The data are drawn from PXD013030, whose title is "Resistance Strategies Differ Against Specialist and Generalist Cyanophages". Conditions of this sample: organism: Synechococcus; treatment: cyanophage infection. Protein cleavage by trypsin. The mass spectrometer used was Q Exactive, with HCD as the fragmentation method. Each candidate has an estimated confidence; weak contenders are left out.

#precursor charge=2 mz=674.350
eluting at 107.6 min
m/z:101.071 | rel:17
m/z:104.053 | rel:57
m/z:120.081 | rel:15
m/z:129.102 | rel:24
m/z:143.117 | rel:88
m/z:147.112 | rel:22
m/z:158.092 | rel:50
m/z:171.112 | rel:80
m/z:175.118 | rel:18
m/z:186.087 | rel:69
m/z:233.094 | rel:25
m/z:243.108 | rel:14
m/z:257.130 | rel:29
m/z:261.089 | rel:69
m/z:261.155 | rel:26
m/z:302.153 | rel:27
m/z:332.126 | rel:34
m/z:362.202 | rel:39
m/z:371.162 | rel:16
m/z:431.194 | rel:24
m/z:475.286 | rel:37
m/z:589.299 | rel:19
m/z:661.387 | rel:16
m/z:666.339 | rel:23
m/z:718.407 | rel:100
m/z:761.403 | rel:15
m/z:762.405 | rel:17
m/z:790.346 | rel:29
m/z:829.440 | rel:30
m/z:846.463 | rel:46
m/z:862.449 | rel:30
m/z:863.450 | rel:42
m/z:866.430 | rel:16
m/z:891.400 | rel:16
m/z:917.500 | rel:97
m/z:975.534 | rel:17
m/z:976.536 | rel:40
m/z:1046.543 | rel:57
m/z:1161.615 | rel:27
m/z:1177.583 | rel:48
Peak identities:
718.407 y7
917.500 y9
143.117 a2
171.112 b2
186.087 internal QG
261.089 internal ME
104.053 M immonium
1046.543 y10
158.092 internal QG-CO
1177.583 y11
846.463 y8
362.202 y3
475.286 y4
332.126 internal MEA
829.440 y8-NH3
302.153 b3
261.155 y2
233.094 internal ME-CO
129.102 y1-H2O
431.194 b4
147.112 y1
589.299 y11++
101.071 Q immonium
661.387 y6
Rank 1: AVMEAQGSVLTNK
Estimated probability: 0.99
Lower-ranked matches: none found
PTMs: none
Formula: C56H98N16O20S
Calculated monoisotopic mass: 1346.6864 Da
Bond coverage: 10 of 12
Residues whose order the peaks leave open: A1-V2, S8-V9